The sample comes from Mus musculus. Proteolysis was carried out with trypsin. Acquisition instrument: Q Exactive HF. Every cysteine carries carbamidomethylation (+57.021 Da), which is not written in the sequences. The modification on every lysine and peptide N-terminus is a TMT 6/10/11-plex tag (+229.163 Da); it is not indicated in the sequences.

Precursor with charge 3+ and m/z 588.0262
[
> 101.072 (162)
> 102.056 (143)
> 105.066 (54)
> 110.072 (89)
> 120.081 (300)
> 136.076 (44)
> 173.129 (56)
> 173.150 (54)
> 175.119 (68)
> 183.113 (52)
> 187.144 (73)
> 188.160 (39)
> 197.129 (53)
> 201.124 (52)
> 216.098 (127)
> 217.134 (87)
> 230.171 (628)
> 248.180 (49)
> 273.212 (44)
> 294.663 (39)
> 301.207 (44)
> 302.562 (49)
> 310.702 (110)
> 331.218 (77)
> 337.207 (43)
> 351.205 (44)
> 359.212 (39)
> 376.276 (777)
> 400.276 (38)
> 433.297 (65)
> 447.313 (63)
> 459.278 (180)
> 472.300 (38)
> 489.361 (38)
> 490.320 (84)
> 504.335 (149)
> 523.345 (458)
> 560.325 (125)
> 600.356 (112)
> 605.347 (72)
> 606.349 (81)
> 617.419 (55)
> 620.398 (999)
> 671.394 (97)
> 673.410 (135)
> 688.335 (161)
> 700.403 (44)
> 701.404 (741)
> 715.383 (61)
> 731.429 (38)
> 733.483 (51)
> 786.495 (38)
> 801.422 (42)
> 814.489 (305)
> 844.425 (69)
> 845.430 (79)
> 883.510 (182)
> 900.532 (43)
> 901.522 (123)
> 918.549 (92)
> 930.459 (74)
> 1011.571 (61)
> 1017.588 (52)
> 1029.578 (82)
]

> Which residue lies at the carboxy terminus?
The residue is lysine (K).

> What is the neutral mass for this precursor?
1761.057 Da, calculated as (m/z − 1.00728) × 3.

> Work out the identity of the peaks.
376.276 -> y1 | 523.345 -> y2 | 620.398 -> y3 | 310.702 -> y3^2 | 733.483 -> y4 | 331.218 -> b1 | 459.278 -> b2 | 701.404 -> b4 | 814.489 -> b5 | 901.522 -> b6 | 1029.578 -> b7 | 883.510 -> b6-18 | 1011.571 -> b7-18 | 560.325 -> a3 | 673.410 -> a4 | 786.495 -> a5 | 173.129 -> int. LS-28 | 183.113 -> int. LS-18 | 201.124 -> int. LS | 216.098 -> int. SQ | 101.072 -> immonium Q | 102.056 -> immonium E | 120.081 -> immonium F | 230.171 -> tag ion

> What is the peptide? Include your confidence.
TQEILSQLPFK - near certain

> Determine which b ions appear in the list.
b1, b2, b4, b5, b6 and b7.

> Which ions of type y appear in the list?
y1, y2, y3 and y4.